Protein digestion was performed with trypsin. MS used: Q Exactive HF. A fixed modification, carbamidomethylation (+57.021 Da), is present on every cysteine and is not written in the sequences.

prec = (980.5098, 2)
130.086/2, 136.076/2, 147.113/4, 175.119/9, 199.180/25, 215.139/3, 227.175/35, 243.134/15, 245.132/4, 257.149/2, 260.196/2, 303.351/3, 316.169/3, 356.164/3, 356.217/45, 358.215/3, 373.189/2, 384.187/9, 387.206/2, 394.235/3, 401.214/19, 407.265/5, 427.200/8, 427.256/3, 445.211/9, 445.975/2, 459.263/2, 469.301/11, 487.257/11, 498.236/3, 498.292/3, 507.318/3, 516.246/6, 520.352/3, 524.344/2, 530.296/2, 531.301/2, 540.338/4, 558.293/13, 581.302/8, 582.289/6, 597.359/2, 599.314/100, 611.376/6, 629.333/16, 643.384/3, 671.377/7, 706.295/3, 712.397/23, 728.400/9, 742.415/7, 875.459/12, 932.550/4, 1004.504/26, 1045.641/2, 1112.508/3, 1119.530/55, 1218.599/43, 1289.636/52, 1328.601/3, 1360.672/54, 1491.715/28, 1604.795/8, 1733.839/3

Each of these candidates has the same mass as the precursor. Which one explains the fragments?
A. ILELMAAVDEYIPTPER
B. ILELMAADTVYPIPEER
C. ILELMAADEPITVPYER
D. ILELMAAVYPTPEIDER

The peptide is ILELMAAVDEYIPTPER (A). Compare the matched b and y ions: 18 for A, 12 for B, 12 for C and 13 for D.

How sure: 0.99
What each peak is: 599.314 (y5), 1119.530 (y9), 1360.672 (y12), 1289.636 (y11), 356.217 (b3), 1218.599 (y10), 227.175 (b2), 1491.715 (y13), 1004.504 (y8), 199.180 (a2), 712.397 (y6), 401.214 (y3), 243.134 (int LE), 875.459 (y7), 469.301 (b4), 487.257 (int LELM), 175.119 (y1), 384.187 (y3-NH3), 445.211 (int ELMA), 581.302 (y5-H2O), 1604.795 (y14), 742.415 (b7), 671.377 (b6), 582.289 (y5-NH3), 245.132 (int LM), 1733.839 (y15), 316.169 (int LMA), 215.139 (int LE-CO), 643.384 (a6), 136.076 (immonium Y), 387.206 (int LMAA), 373.189 (int MAAV)